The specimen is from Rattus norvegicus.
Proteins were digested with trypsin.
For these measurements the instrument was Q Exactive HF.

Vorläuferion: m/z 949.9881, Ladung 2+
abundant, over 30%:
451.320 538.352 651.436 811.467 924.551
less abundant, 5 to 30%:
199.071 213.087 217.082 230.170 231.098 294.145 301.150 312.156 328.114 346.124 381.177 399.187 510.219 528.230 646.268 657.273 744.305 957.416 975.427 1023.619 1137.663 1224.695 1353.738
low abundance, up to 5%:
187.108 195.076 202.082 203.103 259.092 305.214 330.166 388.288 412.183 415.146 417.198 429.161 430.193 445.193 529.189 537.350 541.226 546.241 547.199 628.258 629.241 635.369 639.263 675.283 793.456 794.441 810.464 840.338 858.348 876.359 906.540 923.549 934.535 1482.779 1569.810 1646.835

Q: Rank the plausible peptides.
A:
1. ETVSEESNVLC[Carbamidomethyl]LSK[TMTpro], 99%

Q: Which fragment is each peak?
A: y(5) = 924.551, y(4) = 811.467, y(2) = 538.352, y(3) = 651.436, y(1) = 451.320, y(6) = 1023.619, y(8) = 1224.695, y(7) = 1137.663, SEE internal = 346.124, b(2)-18 = 213.087, b(3)-18 = 312.156, SE internal = 217.082, y(9) = 1353.738, b(9)-18 = 957.416, b(9) = 975.427, b(4)-18 = 399.187, b(5)-18 = 528.230, b(2) = 231.098, SE-18 internal = 199.071, b(6)-18 = 657.273, SEE-18 internal = 328.114, b(7)-18 = 744.305, SNV internal = 301.150, EE internal = 259.092, y(11) = 1569.810, tag ion = 305.214, b(8)-18 = 858.348, ESNV internal = 430.193, b(6) = 675.283, b(3) = 330.166, y(10) = 1482.779, b(4) = 417.198, SN internal = 202.082, b(8) = 876.359, VS internal = 187.108, b(5) = 546.241, y(5)-18 = 906.540, y(4)-17 = 794.441, y(4)-18 = 793.456, VSEE internal = 445.193, a(2) = 203.103

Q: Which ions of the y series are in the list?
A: y1, y2, y3, y4, y5, y6, y7, y8, y9, y10 and y11.

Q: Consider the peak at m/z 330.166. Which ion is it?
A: The peak at m/z 330.166 is assigned to b(3), which represents the first 3 residues (ETV), charge 1+.

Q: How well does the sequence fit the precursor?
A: The calculated m/z equals 949.9887; accordingly, the error equals -0.6 ppm.